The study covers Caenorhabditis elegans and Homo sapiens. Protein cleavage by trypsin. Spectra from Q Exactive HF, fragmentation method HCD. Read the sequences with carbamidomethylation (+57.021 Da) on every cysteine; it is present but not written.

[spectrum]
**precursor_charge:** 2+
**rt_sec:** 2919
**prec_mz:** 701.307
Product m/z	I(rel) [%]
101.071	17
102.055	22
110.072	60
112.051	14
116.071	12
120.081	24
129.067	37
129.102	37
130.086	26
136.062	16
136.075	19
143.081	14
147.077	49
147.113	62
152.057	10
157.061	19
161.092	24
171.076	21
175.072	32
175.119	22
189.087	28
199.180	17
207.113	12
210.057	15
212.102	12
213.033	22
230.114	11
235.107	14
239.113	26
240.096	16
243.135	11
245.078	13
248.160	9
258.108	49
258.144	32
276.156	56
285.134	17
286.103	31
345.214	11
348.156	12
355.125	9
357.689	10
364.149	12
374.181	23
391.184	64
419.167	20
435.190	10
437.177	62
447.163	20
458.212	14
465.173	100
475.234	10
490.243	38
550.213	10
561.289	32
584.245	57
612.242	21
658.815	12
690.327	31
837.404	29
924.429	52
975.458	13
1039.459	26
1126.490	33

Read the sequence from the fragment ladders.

The precursor ion (m/z 701.307, charge 2+) has a neutral mass of 1400.599 Da.

The y-ion series, read from the C-terminus, with a start of 19.018 (water plus a proton):
y1 147.113: +128.095 = K
y2 276.156: +129.043 = E
y3 391.184: +115.028 = D
y5 561.289: +170.105 = possibly A + V, or G + L/I (order not shown)
y6 690.327: +129.038 = E
y7 837.404: +147.077 = F
y8 924.429: +87.025 = S
y9 1039.459: +115.030 = D
y10 1126.490: +87.031 = S
How far from the last y ion to MH+? 275.12 = possibly F + Q, or K + M(+15.99) (order not shown)

Combined: <gap 275.12>SDSFE<gap 170.105>DEK. These steps give only the mass of each gap.

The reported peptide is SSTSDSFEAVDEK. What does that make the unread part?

Gap 275.12 -> SST (275.112)
Gap 170.105 -> AV (170.106)
The whole peptide comes to 1400.594 Da, against 1400.599 measured.

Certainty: confident, 99%
Labelled peaks: immonium E at 102.06; immonium F at 120.08; y1-18 at 129.10; y1-17 at 130.09; a2 at 147.08; y1 at 147.11; b2-18 at 157.06; b2 at 175.07; b3-18 at 258.11; y2-18 at 258.14; y2 at 276.16; FEA internal at 348.16; SFE internal at 364.15; y3 at 391.18; SFEA internal at 435.19; y5 at 561.29; y6 at 690.33; y7 at 837.40; y8 at 924.43; y9 at 1039.46; y10 at 1126.49